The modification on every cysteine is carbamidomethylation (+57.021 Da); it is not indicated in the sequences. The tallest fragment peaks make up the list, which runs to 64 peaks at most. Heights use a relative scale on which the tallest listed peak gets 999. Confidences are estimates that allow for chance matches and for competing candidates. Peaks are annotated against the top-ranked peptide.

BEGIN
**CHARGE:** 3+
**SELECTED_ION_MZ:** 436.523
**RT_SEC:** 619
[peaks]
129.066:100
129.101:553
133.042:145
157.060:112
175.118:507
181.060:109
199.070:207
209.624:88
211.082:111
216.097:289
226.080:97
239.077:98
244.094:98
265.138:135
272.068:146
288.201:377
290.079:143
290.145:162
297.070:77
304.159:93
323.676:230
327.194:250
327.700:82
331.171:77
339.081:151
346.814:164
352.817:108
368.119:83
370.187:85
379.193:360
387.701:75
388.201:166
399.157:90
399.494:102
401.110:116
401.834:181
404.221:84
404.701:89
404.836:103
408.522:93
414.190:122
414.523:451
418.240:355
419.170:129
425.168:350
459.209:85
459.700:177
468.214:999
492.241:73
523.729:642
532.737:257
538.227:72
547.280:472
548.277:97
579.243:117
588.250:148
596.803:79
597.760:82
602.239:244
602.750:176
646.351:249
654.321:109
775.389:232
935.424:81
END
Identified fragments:
y(1) +R: 175.118
y(2) +D: 290.145
y(3) +K: 418.240
y(3) 2+: 209.624
y(4) +E: 547.280
y(5) +V: 646.351
y(5) 2+: 323.676
y(6) +E: 775.389
y(6) 2+: 388.201
y(7) +C: 935.424
y(7) 2+: 468.214
y(8) 2+ +E: 532.737
b(2) +NE: 244.094
y(4)-H2O 2+: 265.138
y(6)-H2O 2+: 379.193
y(7)-H2O 2+: 459.209
y(7)-NH3 2+: 459.700
y(8)-H2O 2+: 523.729
y(9)-H2O 2+: 588.250
b(2)-H2O: 226.080
a(2): 216.097
internal-EC-H2O: 272.068
internal-EC: 290.079
Imm-C(cam): 133.042
Match: NEECEVEKDR, 99%
Molecular formula: C50H82N16O23S
Intensity explained: 52%
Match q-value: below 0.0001
Species: Caenorhabditis elegans
Order not fixed by the main ion series: N1-E2

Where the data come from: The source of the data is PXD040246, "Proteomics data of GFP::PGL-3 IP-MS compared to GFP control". Origin (species): Caenorhabditis elegans. Sample details: material: embryos; treatment: heat stress (26 °C); extract: GFP-Trap immunoprecipitation. The protease used was trypsin. Setup: Orbitrap Exploris 480, HCD.